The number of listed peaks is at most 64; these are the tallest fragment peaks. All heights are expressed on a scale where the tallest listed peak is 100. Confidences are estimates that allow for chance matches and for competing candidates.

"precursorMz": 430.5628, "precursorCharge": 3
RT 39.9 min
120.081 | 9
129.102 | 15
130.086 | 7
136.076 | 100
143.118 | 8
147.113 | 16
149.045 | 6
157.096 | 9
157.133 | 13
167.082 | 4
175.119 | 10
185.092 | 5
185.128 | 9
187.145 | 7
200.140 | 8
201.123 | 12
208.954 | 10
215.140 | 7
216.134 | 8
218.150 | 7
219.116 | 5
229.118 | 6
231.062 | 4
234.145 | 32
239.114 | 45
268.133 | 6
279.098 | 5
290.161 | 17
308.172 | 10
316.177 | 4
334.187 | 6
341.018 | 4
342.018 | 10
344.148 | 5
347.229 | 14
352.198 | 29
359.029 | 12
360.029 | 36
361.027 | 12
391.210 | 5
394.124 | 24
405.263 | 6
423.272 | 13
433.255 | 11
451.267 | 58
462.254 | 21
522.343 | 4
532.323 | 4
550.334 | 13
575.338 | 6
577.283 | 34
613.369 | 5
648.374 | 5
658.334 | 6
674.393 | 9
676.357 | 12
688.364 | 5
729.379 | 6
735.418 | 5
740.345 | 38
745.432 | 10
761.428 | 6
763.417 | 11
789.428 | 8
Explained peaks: y1-H2O 129.102, y1-NH3 130.086, imm Y 136.076, y1 147.113, int. TL-CO 187.145, int. LS 201.123, int. TL 215.140, y2-H2O 216.134, int. DL 229.118, int. DD 231.062, y2 234.145, b2 239.114, int. YD 279.098, b3-H2O 334.187, int. DDL 344.148, y3 347.229, b3 352.198, int. YDD 394.124, a4 423.272, b4-H2O 433.255, b4 451.267, y4 462.254, a5 522.343, b5-H2O 532.323, b5 550.334, y5 577.283, y6 740.345
ID: HTLVVYDDLSK (prob. 0.99)
Mods: none
Monoisotopic mass: 1288.6663 Da
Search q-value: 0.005
From protein: ATP synthase subunit alpha (atpA, A0A6B7IHV9)
Protein positions: 254-264
Residues the ladder does not order: H1-T2

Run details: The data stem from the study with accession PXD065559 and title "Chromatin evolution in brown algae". Experimental condition: organism: Undaria pinnatifida; medium: Provasoli enriched seawater; extract: acid-extracted histones, in-gel trypsin digest; method: Orbitrap Astral, data-dependent acquisition. Protease for the digest: trypsin. The experiment used HCD for fragmentation.